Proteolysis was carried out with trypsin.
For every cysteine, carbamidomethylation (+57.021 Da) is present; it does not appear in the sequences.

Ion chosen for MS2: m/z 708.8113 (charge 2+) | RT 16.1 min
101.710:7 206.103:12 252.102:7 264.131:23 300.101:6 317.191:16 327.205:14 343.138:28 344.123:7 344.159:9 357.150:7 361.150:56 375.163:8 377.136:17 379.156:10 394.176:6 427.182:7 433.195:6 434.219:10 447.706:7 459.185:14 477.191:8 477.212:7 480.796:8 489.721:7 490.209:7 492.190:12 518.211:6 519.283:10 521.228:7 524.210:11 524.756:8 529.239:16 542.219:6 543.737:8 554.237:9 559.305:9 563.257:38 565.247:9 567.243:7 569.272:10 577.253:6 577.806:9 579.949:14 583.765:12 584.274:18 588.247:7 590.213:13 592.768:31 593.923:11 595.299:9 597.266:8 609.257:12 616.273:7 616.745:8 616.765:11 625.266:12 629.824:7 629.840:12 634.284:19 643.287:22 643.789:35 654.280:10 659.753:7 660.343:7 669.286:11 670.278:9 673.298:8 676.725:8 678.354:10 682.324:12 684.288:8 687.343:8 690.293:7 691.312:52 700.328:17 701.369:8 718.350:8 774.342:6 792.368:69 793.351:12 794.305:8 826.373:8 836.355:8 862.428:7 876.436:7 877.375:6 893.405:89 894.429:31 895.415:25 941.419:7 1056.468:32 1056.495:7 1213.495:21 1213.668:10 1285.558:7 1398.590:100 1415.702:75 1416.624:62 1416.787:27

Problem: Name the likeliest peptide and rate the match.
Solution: MTQYTTQMDAAR
Confidence: very high

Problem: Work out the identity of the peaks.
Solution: 317.19 [y_3] | 343.14 [b_3-H2O] | 344.12 [b_3-NH3] | 361.15 [b_3] | 524.21 [b_4] | 563.26 [y_5] | 583.77 [y_10-H2O(2+)] | 592.77 [y_10(2+)] | 597.27 [a_5] | 625.27 [b_5] | 634.28 [y_11-H2O(2+)] | 643.29 [y_11(2+)] | 673.30 [y_6-H2O] | 691.31 [y_6] | 774.34 [y_7-H2O] | 792.37 [y_7] | 836.36 [b_7-H2O] | 893.41 [y_8] | 1056.47 [y_9] | 1285.56 [y_11]

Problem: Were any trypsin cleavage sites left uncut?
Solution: The peptide contains none.